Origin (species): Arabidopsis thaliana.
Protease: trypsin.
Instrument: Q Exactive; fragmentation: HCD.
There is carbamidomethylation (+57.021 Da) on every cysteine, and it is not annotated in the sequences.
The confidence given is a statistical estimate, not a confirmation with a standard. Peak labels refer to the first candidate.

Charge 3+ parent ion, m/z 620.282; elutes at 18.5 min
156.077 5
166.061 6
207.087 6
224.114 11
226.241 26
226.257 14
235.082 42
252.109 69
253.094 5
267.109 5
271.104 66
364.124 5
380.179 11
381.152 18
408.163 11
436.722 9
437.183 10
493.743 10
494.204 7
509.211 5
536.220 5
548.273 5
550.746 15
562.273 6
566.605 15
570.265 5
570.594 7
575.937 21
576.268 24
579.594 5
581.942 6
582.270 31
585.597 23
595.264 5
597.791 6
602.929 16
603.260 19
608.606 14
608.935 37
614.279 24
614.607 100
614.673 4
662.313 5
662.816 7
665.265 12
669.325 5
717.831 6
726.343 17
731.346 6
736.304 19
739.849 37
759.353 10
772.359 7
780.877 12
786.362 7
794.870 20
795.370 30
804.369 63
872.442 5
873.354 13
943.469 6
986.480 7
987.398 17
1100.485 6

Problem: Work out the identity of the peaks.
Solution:
mz,ion
614.607,prec-NH3^3
252.109,b2
271.104,y2
804.369,y14^2
235.082,b2-NH3
739.849,y13^2
582.270,y15^3
795.370,y14-H2O^2
614.279,prec-H2O^3
794.870,b14^2
736.304,y6
381.152,b3
987.398,y8
726.343,b13^2
550.746,y9^2
873.354,y7
665.265,y5
224.114,a2
408.163,y3
380.179,b7^2
437.183,y7^2
759.353,b7
493.743,b9^2
436.722,b8^2
786.362,b14-NH3^2
494.204,y8^2
986.480,b9
662.816,b12^2 iso1
1100.485,y9
597.791,b11^2
562.273,b10^2
717.831,b13-NH3^2
364.124,b3-NH3
872.442,b8
536.220,y4
253.094,y2-H2O
509.211,b5
662.313,b12^2
267.109,int. HE

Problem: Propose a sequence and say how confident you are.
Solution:
1. NHEGALHLNHAEQHHD: 99%